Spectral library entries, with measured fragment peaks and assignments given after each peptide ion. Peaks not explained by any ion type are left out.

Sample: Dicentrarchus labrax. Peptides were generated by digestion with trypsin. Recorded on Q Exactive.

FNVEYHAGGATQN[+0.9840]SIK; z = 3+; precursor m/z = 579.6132
mz:120.081 ab:100 = imm(F)
mz:129.102 ab:7 = y1-H2O
mz:130.086 ab:6 = y1-NH3
mz:136.076 ab:4 = imm(Y)
mz:147.113 ab:10 = y1
mz:186.087 ab:4 = AGG internal
mz:186.124 ab:4 = NV-CO internal
mz:201.123 ab:2 = SI internal
mz:209.103 ab:4 = HA internal
mz:214.118 ab:3 = NV internal
mz:229.119 ab:3 = VE internal
mz:234.124 ab:3 = a2
mz:245.092 ab:9 = b2-NH3
mz:260.197 ab:4 = y2
mz:262.119 ab:18 = b2
mz:273.134 ab:4 = YH-CO internal
mz:301.130 ab:8 = YH internal
mz:343.161 ab:3 = NVE internal
mz:347.229 ab:12 = y3
mz:372.166 ab:3 = YHA internal
mz:412.161 ab:2 = EYH-H2O internal
mz:430.172 ab:4 = EYH internal
mz:462.256 ab:10 = y4
mz:529.241 ab:3 = VEYH internal
mz:542.773 ab:9 = y11^2+
mz:573.287 ab:3 = y5-NH3
mz:590.313 ab:2 = y5
mz:624.305 ab:3 = y12^2+
mz:679.820 ab:2 = y13-H2O^2+
mz:688.825 ab:2 = y13^2+
mz:691.361 ab:4 = y6
mz:738.367 ab:3 = y14^2+
mz:795.383 ab:2 = y15^2+
mz:819.421 ab:3 = y8
mz:858.433 ab:2 = y9-H2O
mz:876.442 ab:19 = y9
mz:929.466 ab:3 = y10-H2O
mz:947.479 ab:20 = y10
mz:1084.538 ab:4 = y11
P(correct): 0.99

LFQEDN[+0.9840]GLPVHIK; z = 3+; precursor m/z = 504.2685
mz:110.072 ab:43 = imm(H)
mz:120.081 ab:82 = imm(F)
mz:129.102 ab:15 = y1-H2O
mz:130.087 ab:10 = y1-NH3
mz:147.113 ab:16 = y1
mz:169.134 ab:11 = PV-CO internal
mz:197.128 ab:5 = PV internal
mz:223.155 ab:17 = HI-CO internal
mz:231.061 ab:4 = DN[+0.9840] internal
mz:233.165 ab:35 = a2
mz:237.134 ab:5 = VH internal
mz:240.097 ab:4 = QE-H2O internal
mz:251.150 ab:19 = HI internal
mz:258.109 ab:7 = QE internal
mz:260.197 ab:10 = y2
mz:261.159 ab:7 = b2
mz:276.134 ab:12 = FQ internal
mz:286.139 ab:4 = N[+0.9840]GL internal
mz:288.082 ab:10 = DN[+0.9840]G internal
mz:297.192 ab:20 = y5^2+
mz:334.187 ab:38 = PVH internal
mz:373.135 ab:5 = QED internal
mz:389.218 ab:4 = b3
mz:397.255 ab:39 = y3
mz:401.166 ab:7 = DN[+0.9840]GL internal
mz:405.177 ab:4 = FQE internal
mz:447.272 ab:18 = LPVH internal
mz:496.325 ab:13 = y4
mz:520.203 ab:4 = FQED internal
mz:593.377 ab:100 = y5
mz:616.816 ab:5 = y11-H2O^2+
mz:763.484 ab:9 = y7
mz:805.339 ab:8 = b7
mz:993.531 ab:6 = y9
mz:1122.579 ab:4 = y10
P(correct): 0.95

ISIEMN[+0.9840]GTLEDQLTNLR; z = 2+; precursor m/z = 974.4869
mz:173.128 ab:31 = a2
mz:175.119 ab:21 = y1
mz:183.113 ab:8 = b2-H2O
mz:197.128 ab:5 = TL-H2O internal
mz:201.123 ab:43 = b2
mz:215.139 ab:13 = TL internal
mz:242.150 ab:5 = QL internal
mz:243.134 ab:26 = IE internal
mz:261.091 ab:7 = EM internal
mz:288.203 ab:8 = y2
mz:296.197 ab:40 = b3-H2O
mz:312.155 ab:11 = SIE-H2O internal
mz:330.166 ab:34 = SIE internal
mz:374.175 ab:6 = IEM internal
mz:402.246 ab:16 = y3
mz:415.255 ab:9 = a4
mz:425.239 ab:6 = b4-H2O
mz:443.250 ab:22 = b4
mz:461.206 ab:12 = SIEM internal
mz:503.293 ab:30 = y4
mz:616.378 ab:16 = y5
mz:727.411 ab:5 = y6-NH3
mz:744.435 ab:43 = y6
mz:859.461 ab:39 = y7
mz:988.506 ab:40 = y8
mz:1101.589 ab:35 = y9
mz:1202.637 ab:28 = y10
mz:1259.658 ab:46 = y11
mz:1356.674 ab:14 = y12-H2O
mz:1374.686 ab:100 = y12
mz:1487.715 ab:7 = y13-H2O
mz:1488.717 ab:7 = y13-H2O isotope
mz:1505.728 ab:37 = y13
mz:1616.771 ab:5 = y14-H2O
mz:1634.764 ab:20 = y14
P(correct): 0.99